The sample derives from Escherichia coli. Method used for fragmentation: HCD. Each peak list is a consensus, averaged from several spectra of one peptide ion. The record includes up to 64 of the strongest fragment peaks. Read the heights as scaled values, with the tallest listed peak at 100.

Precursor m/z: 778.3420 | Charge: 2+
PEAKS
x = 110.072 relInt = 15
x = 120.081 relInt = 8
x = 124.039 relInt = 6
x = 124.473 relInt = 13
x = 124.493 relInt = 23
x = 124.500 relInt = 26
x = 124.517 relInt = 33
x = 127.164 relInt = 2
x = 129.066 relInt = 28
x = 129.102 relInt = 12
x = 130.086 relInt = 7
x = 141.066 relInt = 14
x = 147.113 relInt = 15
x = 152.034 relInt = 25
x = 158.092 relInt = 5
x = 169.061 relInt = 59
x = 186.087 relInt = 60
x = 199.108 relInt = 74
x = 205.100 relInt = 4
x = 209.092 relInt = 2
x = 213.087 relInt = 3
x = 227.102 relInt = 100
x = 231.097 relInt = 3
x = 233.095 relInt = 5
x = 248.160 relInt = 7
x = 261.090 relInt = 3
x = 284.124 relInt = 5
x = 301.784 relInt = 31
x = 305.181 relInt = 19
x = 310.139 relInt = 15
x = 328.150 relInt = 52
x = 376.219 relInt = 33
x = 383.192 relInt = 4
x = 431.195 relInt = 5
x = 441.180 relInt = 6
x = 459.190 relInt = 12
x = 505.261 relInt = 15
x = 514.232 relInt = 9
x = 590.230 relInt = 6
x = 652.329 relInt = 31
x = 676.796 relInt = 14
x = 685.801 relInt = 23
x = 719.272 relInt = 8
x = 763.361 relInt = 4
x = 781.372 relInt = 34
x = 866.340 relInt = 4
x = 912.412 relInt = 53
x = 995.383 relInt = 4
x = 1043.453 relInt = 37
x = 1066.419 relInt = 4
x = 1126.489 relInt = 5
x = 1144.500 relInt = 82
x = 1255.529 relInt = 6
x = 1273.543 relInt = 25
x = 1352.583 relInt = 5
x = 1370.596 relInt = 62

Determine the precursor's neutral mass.
Using (m/z − 1.00728) × 2, the mass is 1554.669 Da.

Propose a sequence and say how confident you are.
GQPETMMEFEAGTK (99%)

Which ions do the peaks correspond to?
immonium F: 120.081
int AG: 129.066
y1-H2O: 129.102
y1-NH3: 130.086
y1: 147.113
a2: 158.092
b2-NH3: 169.061
b2: 186.087
int PE-CO: 199.108
int TM-CO: 205.100
int PE-H2O: 209.092
int ET-H2O: 213.087
int PE: 227.102
int ET: 231.097
int TM: 233.095
y2: 248.160
int ME: 261.090
y3: 305.181
int PET-H2O: 310.139
int PET: 328.150
y4: 376.219
int PETM: 459.190
y5: 505.261
int PETMM: 590.230
y6: 652.329
y12-H2O^2: 676.796
y12^2: 685.801
int PETMME: 719.272
y7-H2O: 763.361
y7: 781.372
y8: 912.412
y9: 1043.453
y10-H2O: 1126.489
y10: 1144.500
y11-H2O: 1255.529
y11: 1273.543
y12-H2O: 1352.583
y12: 1370.596

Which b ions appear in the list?
b2.

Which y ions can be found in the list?
y1, y2, y3, y4, y5, y6, y7, y8, y9, y10, y11 and y12.

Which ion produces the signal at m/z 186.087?
Assignment for m/z 186.087: b2, i.e. the first 2 residues (GQ), charge 1+.